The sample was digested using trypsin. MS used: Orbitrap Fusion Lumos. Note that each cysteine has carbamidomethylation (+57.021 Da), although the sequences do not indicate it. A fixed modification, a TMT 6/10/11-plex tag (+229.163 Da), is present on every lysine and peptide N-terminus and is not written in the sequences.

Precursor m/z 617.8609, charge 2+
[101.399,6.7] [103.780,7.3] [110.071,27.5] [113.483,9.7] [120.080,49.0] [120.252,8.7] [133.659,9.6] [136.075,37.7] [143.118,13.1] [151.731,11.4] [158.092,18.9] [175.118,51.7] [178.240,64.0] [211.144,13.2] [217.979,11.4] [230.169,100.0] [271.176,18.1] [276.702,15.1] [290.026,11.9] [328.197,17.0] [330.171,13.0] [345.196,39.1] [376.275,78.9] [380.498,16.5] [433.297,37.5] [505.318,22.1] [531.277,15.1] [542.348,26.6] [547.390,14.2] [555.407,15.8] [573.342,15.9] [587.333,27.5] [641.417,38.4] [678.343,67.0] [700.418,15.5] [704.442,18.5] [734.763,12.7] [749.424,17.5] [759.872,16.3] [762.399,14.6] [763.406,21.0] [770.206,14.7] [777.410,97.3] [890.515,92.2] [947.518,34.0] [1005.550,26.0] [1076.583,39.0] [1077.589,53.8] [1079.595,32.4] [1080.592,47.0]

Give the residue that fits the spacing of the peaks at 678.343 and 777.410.
The match is valine (V): gap 99.067, residue mass 99.068.

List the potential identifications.
DWFVLGLR 0.99

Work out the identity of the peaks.
y1 (175.118); y6 (704.442); b1 (345.196); b2 (531.277); b3 (678.343); b4 (777.410); b6 (947.518); y1-NH3 (158.092); y2-NH3 (271.176); y3-NH3 (328.197); Imm-F (120.080); tag ion (230.169)

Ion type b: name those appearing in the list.
b1, b2, b3, b4 and b6.

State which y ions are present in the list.
y1 and y6.